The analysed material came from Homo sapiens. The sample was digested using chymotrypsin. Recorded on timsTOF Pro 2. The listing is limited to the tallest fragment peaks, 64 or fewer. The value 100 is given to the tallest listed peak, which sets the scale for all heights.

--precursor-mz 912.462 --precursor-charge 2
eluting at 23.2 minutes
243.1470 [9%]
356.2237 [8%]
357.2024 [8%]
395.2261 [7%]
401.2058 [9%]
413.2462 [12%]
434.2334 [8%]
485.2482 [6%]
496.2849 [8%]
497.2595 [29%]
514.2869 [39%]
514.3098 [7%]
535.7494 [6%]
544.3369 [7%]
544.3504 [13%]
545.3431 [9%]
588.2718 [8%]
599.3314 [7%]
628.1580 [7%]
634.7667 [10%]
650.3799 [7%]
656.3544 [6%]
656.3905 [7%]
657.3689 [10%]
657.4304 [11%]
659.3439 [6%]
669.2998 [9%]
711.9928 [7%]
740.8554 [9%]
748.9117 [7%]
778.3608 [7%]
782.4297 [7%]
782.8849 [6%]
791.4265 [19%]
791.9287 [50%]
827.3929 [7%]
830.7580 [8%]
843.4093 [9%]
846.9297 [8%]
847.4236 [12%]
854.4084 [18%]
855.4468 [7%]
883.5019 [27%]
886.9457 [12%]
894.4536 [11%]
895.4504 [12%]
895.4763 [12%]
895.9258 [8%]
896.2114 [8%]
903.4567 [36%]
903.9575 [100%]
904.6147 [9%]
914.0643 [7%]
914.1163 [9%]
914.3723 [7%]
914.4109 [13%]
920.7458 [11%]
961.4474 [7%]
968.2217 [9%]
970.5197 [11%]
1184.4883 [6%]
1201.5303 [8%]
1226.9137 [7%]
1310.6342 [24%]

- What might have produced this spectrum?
    NQLGTPQDSPELRQQL | 99%

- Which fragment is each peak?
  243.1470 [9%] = unassigned
356.2237 [8%] = unassigned
357.2024 [8%] = unassigned
395.2261 [7%] = unassigned
401.2058 [9%] = unassigned
413.2462 [12%] = unassigned
434.2334 [8%] = unassigned
485.2482 [6%] = unassigned
496.2849 [8%] = internal PELR
497.2595 [29%] = unassigned
514.2869 [39%] = unassigned
514.3098 [7%] = unassigned
535.7494 [6%] = unassigned
544.3369 [7%] = y4
544.3504 [13%] = unassigned
545.3431 [9%] = unassigned
588.2718 [8%] = unassigned
599.3314 [7%] = unassigned
628.1580 [7%] = unassigned
634.7667 [10%] = unassigned
650.3799 [7%] = unassigned
656.3544 [6%] = unassigned
656.3905 [7%] = unassigned
657.3689 [10%] = unassigned
657.4304 [11%] = y5
659.3439 [6%] = unassigned
669.2998 [9%] = unassigned
711.9928 [7%] = unassigned
740.8554 [9%] = unassigned
748.9117 [7%] = unassigned
778.3608 [7%] = unassigned
782.4297 [7%] = y14-H2O^2
782.8849 [6%] = b14^2
791.4265 [19%] = y14^2
791.9287 [50%] = unassigned
827.3929 [7%] = unassigned
830.7580 [8%] = unassigned
843.4093 [9%] = unassigned
846.9297 [8%] = b15^2
847.4236 [12%] = b15^2 13C
854.4084 [18%] = b8
855.4468 [7%] = y15^2
883.5019 [27%] = y7
886.9457 [12%] = unassigned
894.4536 [11%] = unassigned
895.4504 [12%] = unassigned
895.4763 [12%] = unassigned
895.9258 [8%] = unassigned
896.2114 [8%] = unassigned
903.4567 [36%] = prec-H2O^2
903.9575 [100%] = prec-NH3^2
904.6147 [9%] = unassigned
914.0643 [7%] = unassigned
914.1163 [9%] = unassigned
914.3723 [7%] = unassigned
914.4109 [13%] = unassigned
920.7458 [11%] = unassigned
961.4474 [7%] = unassigned
968.2217 [9%] = unassigned
970.5197 [11%] = y8
1184.4883 [6%] = unassigned
1201.5303 [8%] = unassigned
1226.9137 [7%] = unassigned
1310.6342 [24%] = y11

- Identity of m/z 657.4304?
  The signal at m/z 657.4304 corresponds to y5, namely the last 5 residues (LRQQL), charge 1+.

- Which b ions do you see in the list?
  b8, b14 and b15.

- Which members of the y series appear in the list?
  y4, y5, y7, y8, y11, y14 and y15.